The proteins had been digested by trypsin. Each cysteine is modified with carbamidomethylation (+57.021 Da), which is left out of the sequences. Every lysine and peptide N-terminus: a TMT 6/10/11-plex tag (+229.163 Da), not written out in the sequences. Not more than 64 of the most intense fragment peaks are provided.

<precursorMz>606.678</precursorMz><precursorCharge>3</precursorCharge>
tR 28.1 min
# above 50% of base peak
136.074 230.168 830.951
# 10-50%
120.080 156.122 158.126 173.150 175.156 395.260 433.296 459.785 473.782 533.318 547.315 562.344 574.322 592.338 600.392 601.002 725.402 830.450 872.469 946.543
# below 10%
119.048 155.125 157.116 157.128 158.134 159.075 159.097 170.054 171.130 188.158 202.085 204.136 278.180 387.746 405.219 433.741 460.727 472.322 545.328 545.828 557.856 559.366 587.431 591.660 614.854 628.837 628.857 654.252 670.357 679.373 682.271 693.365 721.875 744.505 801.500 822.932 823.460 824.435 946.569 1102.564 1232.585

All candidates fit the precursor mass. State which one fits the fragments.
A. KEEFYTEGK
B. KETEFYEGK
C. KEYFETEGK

B; KETEFYEGK.

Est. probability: 99%
Peak annotations: F immonium (120.08), Y immonium (136.07), tag ion (230.17), y2+ (433.30), b4++ (473.78), b5++ (547.32), y3+ (562.34), b1+ (587.43), prec-NH3+++ (601.00), b6++ (628.86), b7++ (693.37), b8++ (721.88), y4+ (725.40), y5+ (872.47), b4+ (946.57), y7+ (1102.56)